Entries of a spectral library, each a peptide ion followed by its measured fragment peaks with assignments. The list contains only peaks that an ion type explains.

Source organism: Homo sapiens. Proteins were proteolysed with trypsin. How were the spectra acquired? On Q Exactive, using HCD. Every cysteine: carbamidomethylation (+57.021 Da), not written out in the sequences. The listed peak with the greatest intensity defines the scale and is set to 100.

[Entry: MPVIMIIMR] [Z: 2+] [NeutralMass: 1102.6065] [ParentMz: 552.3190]
MZ | rel. int. | Annotation
----- | ----- | -----
86.098 | 100 | immonium L/I
104.054 | 17 | immonium M
169.136 | 28 | int PV-28
175.121 | 6 | y1
197.131 | 25 | int PV
229.104 | 7 | b2
306.156 | 3 | y2
310.216 | 7 | int PVI
328.173 | 11 | b3
419.253 | 4 | y3
532.326 | 8 | y4
663.372 | 19 | y5
776.457 | 23 | y6
875.524 | 15 | y7
972.573 | 11 | y8
Confidence: 99%

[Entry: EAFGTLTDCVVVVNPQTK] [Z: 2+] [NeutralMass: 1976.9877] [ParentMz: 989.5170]
MZ | rel. int. | Annotation
----- | ----- | -----
147.114 | 6 | y1
201.089 | 19 | b2
215.143 | 9 | int TL
226.121 | 15 | int PQ
248.163 | 11 | y2
288.138 | 12 | int FGT-18
306.149 | 12 | int FGT
327.172 | 8 | int PQT
330.155 | 9 | b3-18
359.177 | 12 | int CVV
405.183 | 8 | b4
473.278 | 100 | y4
488.218 | 25 | b5-18
506.231 | 9 | b5
569.304 | 7 | y5-18
570.296 | 11 | y5-17
587.322 | 77 | y5
601.306 | 17 | b6-18
686.395 | 45 | y6
702.351 | 12 | b7-18
785.461 | 50 | y7
817.391 | 7 | b8-18
884.531 | 48 | y8
983.593 | 18 | y9
1143.636 | 30 | y10
1258.665 | 42 | y11
1359.719 | 67 | y12
1472.784 | 22 | y13
Confidence: 99%